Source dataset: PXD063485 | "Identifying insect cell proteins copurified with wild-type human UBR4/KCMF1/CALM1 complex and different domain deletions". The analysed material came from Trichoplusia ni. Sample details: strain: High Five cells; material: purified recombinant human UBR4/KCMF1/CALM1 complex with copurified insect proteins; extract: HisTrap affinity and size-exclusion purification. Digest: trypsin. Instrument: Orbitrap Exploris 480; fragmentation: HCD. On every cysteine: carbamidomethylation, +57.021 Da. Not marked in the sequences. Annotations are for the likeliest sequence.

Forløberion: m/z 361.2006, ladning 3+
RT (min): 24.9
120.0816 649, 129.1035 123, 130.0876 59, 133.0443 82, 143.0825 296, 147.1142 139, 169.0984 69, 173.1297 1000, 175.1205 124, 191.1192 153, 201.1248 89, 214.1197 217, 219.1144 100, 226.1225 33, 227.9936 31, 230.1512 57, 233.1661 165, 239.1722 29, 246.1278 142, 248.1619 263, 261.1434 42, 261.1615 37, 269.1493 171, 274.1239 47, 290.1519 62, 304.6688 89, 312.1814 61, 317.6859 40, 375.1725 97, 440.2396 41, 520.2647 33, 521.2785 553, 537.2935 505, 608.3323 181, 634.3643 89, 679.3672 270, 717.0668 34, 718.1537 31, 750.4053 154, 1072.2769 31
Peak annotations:
175.1205 → y1+
312.1814 → y2+
440.2396 → y3+
537.2935 → y4+
269.1493 → y4++
608.3323 → y5+
304.6688 → y5++
679.3672 → y6+
750.4053 → y7+
261.1615 → b2+
520.2647 → y4-NH3+
233.1661 → a2+
214.1197 → int. AAA
290.1519 → int. FAA
120.0816 → F immonium
Interpretation: LFAAAAPQHR
Posterior probability: 99%
Calculated monoisotopic mass: 1080.5829 Da
Precursor mass error: -2.7 ppm
Bonds covered: 8 of 9
From protein: Nuclear pore complex protein Nup160 (LOC113501404, A0A7E5WC87)
Location: 585-594
Measured neutral mass: 1080.580 Da
Residues the ladder does not order: L1-F2